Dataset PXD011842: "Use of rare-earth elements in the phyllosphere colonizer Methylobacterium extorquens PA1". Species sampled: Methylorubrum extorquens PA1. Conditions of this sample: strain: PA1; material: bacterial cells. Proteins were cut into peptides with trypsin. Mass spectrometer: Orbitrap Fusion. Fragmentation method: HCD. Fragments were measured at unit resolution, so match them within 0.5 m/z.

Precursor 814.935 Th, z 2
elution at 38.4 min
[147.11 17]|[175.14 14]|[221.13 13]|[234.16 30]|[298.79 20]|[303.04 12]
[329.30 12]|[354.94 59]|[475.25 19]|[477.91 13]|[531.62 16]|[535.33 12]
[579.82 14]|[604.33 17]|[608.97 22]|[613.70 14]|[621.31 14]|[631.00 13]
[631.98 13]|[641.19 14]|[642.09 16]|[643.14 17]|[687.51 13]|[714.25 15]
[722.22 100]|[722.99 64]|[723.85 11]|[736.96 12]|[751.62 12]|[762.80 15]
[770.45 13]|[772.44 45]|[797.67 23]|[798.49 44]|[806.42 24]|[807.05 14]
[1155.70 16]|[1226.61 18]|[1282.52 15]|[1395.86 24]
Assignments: y1 +K (147.11), y2 +S (234.16), y5 +AGL (475.25), y6 +E (604.33), y8 +PA (772.44), y14(2+) (722.22), b7 (770.45), b9(2+) +SP (477.91), b13 (1282.52), b14 +L (1395.86), y3-H2O (329.30)
Best hit: ADVTNLRSPAEAGLSK [secure, 99%]
Modifications: none
Chemical formula: C68H117N21O25
Intensity explained: 35%
Cleavages seen: 9 of 15
Measured neutral mass: 1627.855 Da
Order taken from the database: A1-D2, V3-R7, A12-G13